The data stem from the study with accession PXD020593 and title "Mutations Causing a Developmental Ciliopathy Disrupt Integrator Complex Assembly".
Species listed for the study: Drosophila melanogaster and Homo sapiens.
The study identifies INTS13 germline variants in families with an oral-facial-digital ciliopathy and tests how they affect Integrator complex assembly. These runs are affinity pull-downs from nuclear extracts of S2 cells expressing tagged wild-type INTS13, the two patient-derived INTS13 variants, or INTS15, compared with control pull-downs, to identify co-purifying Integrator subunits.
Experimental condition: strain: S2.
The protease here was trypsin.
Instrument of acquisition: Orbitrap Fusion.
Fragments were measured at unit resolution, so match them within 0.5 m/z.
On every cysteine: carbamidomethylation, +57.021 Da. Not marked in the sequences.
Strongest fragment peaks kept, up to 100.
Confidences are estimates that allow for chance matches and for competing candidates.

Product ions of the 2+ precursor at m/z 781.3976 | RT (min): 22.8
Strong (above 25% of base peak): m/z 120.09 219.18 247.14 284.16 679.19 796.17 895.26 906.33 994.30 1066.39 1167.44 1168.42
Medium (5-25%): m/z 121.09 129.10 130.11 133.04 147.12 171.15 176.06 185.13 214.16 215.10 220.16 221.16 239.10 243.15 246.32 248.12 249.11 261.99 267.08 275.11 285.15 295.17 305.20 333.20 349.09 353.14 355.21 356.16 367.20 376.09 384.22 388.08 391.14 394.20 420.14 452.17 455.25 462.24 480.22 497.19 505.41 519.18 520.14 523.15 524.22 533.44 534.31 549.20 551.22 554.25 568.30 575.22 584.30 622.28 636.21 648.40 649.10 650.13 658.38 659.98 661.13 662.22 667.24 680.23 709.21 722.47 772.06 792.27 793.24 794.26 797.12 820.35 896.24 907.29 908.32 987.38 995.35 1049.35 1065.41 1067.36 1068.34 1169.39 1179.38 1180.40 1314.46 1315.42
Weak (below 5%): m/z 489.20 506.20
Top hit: LGIVNAVVSCEDGTK
Assignment confidence: 0.99
Other candidates: -
Calculated monoisotopic mass: 1560.7818 Da; Mass error: -0.7 ppm; Cleavages seen: 13 of 14; From protein: LD11307p (Dmel\CG8545, A1Z909); Organism: Drosophila melanogaster; Observed mass: 1560.781 Da; Residues whose order the peaks leave open: L1-G2
Fragment matches: 129.10: y1-18, 147.12: y1, 171.15: b2, 267.08: b3-17, 284.16: b3, 305.20: y3, 355.21: a4, 420.14: y4, 480.22: b5-17, 497.19: b5, 549.20: y5, 551.22: b6-17, 568.30: b6, 667.24: b7, 709.21: y6, 796.17: y7, 797.12: y7 isotope, 895.26: y8, 896.24: y8 isotope, 994.30: y9, 995.35: y9 isotope, 1065.41: y10, 1179.38: y11, 1180.40: y11 isotope, 1314.46: b13